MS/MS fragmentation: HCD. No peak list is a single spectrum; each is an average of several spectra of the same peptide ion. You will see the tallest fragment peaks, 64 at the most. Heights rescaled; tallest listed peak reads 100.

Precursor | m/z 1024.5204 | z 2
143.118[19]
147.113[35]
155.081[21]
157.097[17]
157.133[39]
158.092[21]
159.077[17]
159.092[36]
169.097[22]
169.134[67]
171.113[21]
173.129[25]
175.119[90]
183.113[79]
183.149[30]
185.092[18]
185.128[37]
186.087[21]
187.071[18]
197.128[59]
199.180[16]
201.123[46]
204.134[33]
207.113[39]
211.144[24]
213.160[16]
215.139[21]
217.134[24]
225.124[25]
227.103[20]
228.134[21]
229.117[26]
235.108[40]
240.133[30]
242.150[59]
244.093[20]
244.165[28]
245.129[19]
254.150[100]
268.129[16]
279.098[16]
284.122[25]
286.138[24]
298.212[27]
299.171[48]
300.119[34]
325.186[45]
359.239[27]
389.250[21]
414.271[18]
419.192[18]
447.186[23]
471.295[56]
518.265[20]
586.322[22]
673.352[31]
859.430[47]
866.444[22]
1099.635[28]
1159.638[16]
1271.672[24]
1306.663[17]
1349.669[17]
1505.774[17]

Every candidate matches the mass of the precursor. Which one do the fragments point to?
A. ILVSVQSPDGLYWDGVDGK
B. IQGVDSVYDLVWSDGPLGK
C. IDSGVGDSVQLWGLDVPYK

Answer: B
Counting the matched b and y ions gives 2 for A, 10 for B and 2 for C.

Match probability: 99%
Matched peaks:
* 242.150 = b2
* 471.295 = y5
* 299.171 = b3
* 859.430 = y8
* 325.186 = int(GPLG)
* 159.092 = imm W
* 147.113 = y1
* 204.134 = y2
* 673.352 = y7
* 225.124 = b2-NH3
* 586.322 = y6
* 414.271 = y4
* 1349.669 = y12